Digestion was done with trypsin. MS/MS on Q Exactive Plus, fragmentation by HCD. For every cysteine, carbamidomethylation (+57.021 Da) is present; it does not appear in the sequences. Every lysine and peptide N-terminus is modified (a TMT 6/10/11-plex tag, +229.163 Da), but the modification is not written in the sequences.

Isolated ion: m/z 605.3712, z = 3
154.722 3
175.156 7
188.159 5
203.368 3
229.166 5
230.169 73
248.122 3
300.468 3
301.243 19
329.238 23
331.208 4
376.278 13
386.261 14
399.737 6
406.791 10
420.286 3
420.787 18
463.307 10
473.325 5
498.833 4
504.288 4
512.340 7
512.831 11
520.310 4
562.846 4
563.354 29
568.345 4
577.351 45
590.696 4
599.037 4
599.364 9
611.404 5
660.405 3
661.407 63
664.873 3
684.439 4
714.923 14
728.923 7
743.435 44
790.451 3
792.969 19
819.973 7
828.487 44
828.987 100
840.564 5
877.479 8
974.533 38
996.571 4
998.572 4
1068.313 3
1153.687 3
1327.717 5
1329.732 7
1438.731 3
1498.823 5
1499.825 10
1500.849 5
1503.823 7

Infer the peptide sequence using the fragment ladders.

For precursor m/z 605.3712 and charge 3+: neutral mass 1813.092 Da.

From a start of water plus a proton (19.018), the y ions read from the C-terminal end:
y1 376.278: +357.260 = K(+229.16)
y2 463.307: +87.029 = S
y4 661.407: +198.100 = possibly P + T
y5 790.451: +129.044 = E
y6 877.479: +87.028 = S
y7 974.533: +97.054 = P
Step from the last y ion to MH+: 839.57 = a stretch of undetermined residues

b series, N-terminal residue first, counted from a proton (1.007):
b1 329.238: +328.231 = V with the terminal +229.16
b2 386.261: +57.023 = G
b4 840.564: +454.303 = possibly K(+229.16) + P
b? 1153.687: +313.123 = a stretch of undetermined residues

Combined: VG[454.303 Da]PSE[198.100 Da]SK. These steps give only the mass of each gap.

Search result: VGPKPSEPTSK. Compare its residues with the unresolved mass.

454.303: PK(+229.16), 454.311 by calculation
198.100: PT, 198.100 by calculation
The whole peptide comes to 1813.092 Da, against 1813.092 measured.

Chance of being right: 0.99
Assignments: 230.169 (whole tag), 301.243 (a1), 329.238 (b1), 331.208 (y4++), 376.278 (y1), 386.261 (b2), 420.787 (b4++), 463.307 (y2), 512.340 (int GPK), 512.831 (b6++), 568.345 (b7-H2O++), 577.351 (b7++), 599.364 (precursor-H2O+++), 661.407 (y4), 714.923 (y9++), 743.435 (y10++), 790.451 (y5), 840.564 (b4), 877.479 (y6), 974.533 (y7), 1153.687 (b7)